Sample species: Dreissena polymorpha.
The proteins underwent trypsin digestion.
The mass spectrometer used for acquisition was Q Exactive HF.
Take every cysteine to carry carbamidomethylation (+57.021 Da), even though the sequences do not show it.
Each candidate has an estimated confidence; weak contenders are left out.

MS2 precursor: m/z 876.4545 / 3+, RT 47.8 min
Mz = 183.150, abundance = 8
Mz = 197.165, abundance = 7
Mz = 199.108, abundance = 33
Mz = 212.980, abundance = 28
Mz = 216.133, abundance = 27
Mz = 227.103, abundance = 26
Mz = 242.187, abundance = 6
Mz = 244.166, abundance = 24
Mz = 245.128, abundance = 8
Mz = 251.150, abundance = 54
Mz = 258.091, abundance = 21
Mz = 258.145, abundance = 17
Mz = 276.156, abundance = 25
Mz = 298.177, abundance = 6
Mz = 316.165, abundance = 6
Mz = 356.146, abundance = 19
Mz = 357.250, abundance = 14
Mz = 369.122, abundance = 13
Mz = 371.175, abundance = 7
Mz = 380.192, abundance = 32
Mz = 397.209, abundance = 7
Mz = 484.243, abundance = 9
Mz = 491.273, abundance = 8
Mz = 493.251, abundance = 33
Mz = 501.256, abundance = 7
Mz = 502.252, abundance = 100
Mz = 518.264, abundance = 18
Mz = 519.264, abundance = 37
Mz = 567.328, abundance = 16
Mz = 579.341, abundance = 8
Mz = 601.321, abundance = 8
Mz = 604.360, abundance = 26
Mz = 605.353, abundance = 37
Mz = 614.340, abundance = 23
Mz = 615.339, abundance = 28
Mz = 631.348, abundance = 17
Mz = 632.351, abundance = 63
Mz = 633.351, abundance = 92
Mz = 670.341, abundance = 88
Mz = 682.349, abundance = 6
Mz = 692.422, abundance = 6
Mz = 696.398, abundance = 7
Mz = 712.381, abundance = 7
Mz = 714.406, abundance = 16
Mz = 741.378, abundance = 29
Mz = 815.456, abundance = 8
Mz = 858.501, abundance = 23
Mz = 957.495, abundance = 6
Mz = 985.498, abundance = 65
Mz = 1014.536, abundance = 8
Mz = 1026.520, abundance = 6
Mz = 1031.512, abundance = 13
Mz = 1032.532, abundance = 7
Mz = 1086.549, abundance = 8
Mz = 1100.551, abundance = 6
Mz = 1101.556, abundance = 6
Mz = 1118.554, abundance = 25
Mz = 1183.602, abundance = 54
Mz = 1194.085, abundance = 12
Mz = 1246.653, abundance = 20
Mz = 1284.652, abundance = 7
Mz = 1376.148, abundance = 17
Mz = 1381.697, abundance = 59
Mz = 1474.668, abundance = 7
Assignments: 199.108 is internal-PT | 216.133 is internal-SK | 227.103 is internal-PE | 242.187 is b2 | 245.128 is internal-PF | 258.145 is y2-H2O | 276.156 is y2 | 316.165 is internal-PFA | 356.146 is internal-PEE | 397.209 is internal-PTPT | 484.243 is y4-H2O | 493.251 is y9++ | 502.252 is y4 | 601.321 is b5 | 670.341 is y6 | 682.349 is y13-H2O++ | 696.398 is b6-H2O | 714.406 is b6 | 741.378 is y7 | 815.456 is b7 | 985.498 is y9 | 1086.549 is y10 | 1100.551 is b10-H2O | 1101.556 is b10-H2O iso1 | 1118.554 is b10 | 1183.602 is y11 | 1246.653 is b11 | 1284.652 is y12 | 1381.697 is y13
Proposed peptide: KIEETLTSESKPTPTPFAPAPEEK
Certainty: very strong
Competing matches: none found
Modifications: none | Calculated mass: 2626.3378 Da | Mass error: +1.5 ppm | Matched intensity: 51% | Bonds covered: 14 of 23 | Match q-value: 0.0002 | Protein match: Uncharacterized protein (DPMN_139757, A0A9D4G9K4) | Order taken from the database: K1-I2, E3-T5, S8-S10, P16-F17, P19-A20, P21-E22, E23-K24